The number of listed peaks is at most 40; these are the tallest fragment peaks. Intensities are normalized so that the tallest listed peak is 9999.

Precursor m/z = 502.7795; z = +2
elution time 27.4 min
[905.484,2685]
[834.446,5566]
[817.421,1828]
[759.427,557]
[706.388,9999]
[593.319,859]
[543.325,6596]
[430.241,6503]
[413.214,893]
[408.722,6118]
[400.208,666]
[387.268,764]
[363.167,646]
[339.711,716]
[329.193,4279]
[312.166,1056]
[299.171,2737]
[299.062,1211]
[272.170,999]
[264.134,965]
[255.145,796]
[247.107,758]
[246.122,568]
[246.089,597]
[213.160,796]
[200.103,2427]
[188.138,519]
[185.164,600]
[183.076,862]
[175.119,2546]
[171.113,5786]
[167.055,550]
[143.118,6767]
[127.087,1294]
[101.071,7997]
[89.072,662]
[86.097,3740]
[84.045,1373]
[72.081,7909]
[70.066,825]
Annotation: {"y1+ +R": 175.119, "y2+ +P": 272.170, "y3+ +G": 329.193, "y4+ +T": 430.241, "y5+ +L": 543.325, "y6+ +Y": 706.388, "y7+ +Q": 834.446, "y8+ +A": 905.484, "b2+ +VA": 171.113, "b3+ +Q": 299.171, "y2-NH3+": 255.145, "y3-NH3+": 312.166, "y4-NH3+": 413.214, "y7-NH3+": 817.421, "y7-H2O++": 408.722, "a2+": 143.118, "internal AQ": 200.103, "internal AQY": 363.167, "imm(P)": 70.066, "imm(V)": 72.081, "imm(Q-NH3)": 84.045, "imm(L/I)": 86.097, "imm(Q)": 101.071}
Candidate: VAQYLTGPR
Probability correct: 99%
Elemental formula: C45H73N13O13
Calculated monoisotopic mass: 1003.5451 Da
Backbone bonds with an ion: 8 of 8
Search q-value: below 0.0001

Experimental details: Biological source: Frankia alni ACN14a. Recorded for this sample: strain: ACN14a. The peptides result from digestion with trypsin. MS/MS acquired on Q Exactive.